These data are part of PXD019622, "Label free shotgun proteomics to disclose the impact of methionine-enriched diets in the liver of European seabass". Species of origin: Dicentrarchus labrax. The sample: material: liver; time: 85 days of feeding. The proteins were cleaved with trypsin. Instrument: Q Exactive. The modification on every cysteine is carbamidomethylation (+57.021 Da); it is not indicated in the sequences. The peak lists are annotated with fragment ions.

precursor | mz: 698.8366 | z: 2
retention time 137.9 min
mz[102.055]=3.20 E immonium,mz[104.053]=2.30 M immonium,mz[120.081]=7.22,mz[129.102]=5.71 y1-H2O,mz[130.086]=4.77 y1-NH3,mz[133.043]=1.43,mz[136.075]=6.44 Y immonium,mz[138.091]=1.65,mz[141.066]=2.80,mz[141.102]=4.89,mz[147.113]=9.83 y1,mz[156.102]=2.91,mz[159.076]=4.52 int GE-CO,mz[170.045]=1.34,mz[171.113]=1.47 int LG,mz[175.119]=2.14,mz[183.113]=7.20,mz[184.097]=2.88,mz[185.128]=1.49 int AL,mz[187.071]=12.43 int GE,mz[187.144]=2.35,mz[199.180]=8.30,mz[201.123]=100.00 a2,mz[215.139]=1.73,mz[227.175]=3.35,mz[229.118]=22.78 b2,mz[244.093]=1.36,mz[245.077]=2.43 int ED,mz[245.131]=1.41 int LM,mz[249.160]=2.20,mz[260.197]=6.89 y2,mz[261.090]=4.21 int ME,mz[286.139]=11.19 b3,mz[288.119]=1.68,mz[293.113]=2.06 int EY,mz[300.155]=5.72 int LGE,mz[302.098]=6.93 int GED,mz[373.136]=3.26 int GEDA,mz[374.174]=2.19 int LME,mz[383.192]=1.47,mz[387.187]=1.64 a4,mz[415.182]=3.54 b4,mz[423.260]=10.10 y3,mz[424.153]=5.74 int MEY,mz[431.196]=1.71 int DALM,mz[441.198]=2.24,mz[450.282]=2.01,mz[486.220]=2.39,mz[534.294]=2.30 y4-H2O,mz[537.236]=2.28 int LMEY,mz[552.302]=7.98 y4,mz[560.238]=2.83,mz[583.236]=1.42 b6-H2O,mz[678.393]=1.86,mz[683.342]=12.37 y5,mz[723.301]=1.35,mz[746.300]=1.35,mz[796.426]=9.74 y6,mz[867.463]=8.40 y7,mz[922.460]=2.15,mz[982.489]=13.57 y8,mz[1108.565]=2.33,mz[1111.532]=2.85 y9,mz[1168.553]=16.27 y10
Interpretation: DLGEDALMEYLK (0.99)
Elemental formula: C61H97N13O22S
Theoretical neutral mass: 1395.6592 Da
Mass error: -0.4 ppm
Matched intensity: 81%
Cleavages seen: 10 of 11
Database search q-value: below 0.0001